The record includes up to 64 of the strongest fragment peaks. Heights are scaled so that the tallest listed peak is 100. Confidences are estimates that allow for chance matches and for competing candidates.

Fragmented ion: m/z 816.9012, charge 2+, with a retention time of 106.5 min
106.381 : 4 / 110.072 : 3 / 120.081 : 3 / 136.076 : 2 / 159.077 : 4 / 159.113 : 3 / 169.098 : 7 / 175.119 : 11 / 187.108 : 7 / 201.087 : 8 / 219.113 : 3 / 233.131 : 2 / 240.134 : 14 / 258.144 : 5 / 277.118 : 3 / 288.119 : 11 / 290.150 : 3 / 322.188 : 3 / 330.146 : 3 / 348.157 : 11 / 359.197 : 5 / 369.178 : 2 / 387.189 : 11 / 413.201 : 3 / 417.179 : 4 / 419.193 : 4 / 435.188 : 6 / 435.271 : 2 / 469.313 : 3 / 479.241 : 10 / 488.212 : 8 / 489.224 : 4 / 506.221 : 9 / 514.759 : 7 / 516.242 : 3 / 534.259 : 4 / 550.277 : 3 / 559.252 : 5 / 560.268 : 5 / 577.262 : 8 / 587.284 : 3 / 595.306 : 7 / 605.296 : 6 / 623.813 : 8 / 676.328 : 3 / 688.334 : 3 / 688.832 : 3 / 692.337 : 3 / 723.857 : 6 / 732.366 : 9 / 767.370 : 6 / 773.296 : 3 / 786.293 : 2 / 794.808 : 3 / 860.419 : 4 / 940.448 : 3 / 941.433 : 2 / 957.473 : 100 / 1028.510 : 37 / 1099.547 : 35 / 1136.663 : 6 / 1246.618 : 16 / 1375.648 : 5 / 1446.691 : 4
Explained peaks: 110.07 -> imm(H), 120.08 -> imm(F), 159.08 -> internal-SA, 159.11 -> a2, 169.10 -> b2-H2O, 175.12 -> y1, 187.11 -> b2, 201.09 -> internal-AE, 219.11 -> internal-FA, 240.13 -> b3-H2O, 258.14 -> b3, 277.12 -> internal-EF, 288.12 -> internal-SAE, 290.15 -> internal-FAA, 322.19 -> y2, 330.15 -> internal-AEF-H2O, 348.16 -> internal-AEF, 369.18 -> b4-H2O, 387.19 -> b4, 419.19 -> internal-AEFA, 435.19 -> internal-SAEF, 435.27 -> y3, 479.24 -> y7++, 514.76 -> y8++, 516.24 -> b5-H2O, 534.26 -> b5, 550.28 -> y9++, 587.28 -> b6-H2O, 595.31 -> y4, 605.30 -> b6, 623.81 -> y10++, 676.33 -> b7, 688.33 -> y11++, 688.83 -> y11++ isotope, 723.86 -> y12++, 732.37 -> y5, 767.37 -> y13++, 860.42 -> y6, 940.45 -> y7-NH3, 957.47 -> y7, 1028.51 -> y8, 1099.55 -> y9, 1246.62 -> y10, 1375.65 -> y11, 1446.69 -> y12
Assignment: VSAEFAAPQHC[Carbamidomethyl]LFR
ID confidence: 0.99
Lower-ranked matches: -
Mods: carbamidomethylation on C11; Chemical formula: C73H109N21O20S; Precursor error: +0.0 ppm; Share of listed intensity explained: 84%; Bond coverage: 13 of 13; Precursor neutral mass: 1631.788 Da

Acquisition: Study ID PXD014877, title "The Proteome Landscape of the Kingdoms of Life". Sample details: organism: Gallus gallus; fraction: high-pH fraction 7. Digestion enzyme: trypsin. Instrument: Q Exactive (fragmentation by HCD).